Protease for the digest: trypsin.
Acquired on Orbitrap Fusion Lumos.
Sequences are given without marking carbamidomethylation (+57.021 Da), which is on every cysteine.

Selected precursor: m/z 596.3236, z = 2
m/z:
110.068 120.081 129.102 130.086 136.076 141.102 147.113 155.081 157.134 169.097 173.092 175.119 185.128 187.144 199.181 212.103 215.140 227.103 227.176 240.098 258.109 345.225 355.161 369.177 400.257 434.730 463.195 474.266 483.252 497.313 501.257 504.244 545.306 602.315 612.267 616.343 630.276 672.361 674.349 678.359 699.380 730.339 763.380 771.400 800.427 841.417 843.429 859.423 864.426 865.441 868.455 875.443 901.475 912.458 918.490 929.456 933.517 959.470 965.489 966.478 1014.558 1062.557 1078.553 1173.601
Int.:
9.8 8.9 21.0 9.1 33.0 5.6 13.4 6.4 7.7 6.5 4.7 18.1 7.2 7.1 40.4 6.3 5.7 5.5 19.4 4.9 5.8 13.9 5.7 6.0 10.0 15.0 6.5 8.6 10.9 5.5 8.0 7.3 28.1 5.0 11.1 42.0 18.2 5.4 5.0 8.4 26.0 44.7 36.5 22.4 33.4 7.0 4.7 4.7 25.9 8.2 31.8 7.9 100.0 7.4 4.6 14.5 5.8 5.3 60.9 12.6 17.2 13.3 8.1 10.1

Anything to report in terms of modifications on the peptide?
Yes, the peptide bears oxidation on M5.

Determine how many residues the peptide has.
Number of residues: 11.

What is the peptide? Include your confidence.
{"ILTTM[+15.9949]AAEGLR": "99%"}

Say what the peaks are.
* 175.119 = y1
* 199.181 = a2
* 227.176 = b2
* 240.098 = internal-AEG-H2O
* 258.109 = internal-AEG
* 345.225 = y3
* 474.266 = y4
* 545.306 = y5
* 616.343 = y6
* 699.380 = y7-CH4SO
* 763.380 = y7
* 800.427 = y8-CH4SO
* 864.426 = y8
* 901.475 = y9-CH4SO
* 1014.558 = y10-CH4SO
* 1078.553 = y10

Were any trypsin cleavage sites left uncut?
No missed cleavages.

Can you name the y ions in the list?
y1, y3, y4, y5, y6, y7, y8 and y10.